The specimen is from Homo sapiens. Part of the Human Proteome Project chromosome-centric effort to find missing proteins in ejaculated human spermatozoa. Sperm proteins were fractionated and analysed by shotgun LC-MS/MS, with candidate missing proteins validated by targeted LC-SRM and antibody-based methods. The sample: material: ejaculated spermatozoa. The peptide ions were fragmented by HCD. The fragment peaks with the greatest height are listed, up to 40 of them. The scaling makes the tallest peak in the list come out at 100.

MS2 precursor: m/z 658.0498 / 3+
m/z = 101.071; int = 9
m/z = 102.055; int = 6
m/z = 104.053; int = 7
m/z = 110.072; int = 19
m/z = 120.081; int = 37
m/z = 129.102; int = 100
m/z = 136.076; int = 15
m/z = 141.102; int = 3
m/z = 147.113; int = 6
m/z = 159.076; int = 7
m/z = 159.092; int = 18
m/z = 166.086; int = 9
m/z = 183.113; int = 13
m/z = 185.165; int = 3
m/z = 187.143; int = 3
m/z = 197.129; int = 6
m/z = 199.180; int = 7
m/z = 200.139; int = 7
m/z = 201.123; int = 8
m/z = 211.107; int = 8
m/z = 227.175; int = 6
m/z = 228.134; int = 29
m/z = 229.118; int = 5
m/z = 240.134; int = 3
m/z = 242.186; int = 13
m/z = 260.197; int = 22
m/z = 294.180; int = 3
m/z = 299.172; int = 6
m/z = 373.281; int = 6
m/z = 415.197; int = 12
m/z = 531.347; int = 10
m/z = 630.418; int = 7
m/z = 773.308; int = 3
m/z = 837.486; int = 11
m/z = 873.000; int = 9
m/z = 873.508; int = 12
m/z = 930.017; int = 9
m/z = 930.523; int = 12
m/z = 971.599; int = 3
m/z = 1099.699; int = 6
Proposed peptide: INASTDSLAKDLIVSALKL
Reliability: 0.99
Next best: -
PTMs: none; Chemical formula: C87H154N22O29; Monoisotopic mass: 1971.1252 Da; Explained intensity: 36%; From protein: A-kinase anchor protein 4 (AKAP4, Q5JQC9); Protein positions: 533-551; Taxon: Homo sapiens; Observed mass: 1971.128 Da
Ions assigned: 187.143 = y3^2; 200.139 = a2; 211.107 = b2-NH3; 228.134 = b2; 242.186 = y2-H2O; 260.197 = y2; 299.172 = b3; 373.281 = y3; 531.347 = y5; 630.418 = y6; 837.486 = y16^2; 873.000 = y17^2; 873.508 = y17^2 iso1; 930.017 = y18^2; 930.523 = y18^2 iso1; 971.599 = y9; 1099.699 = y10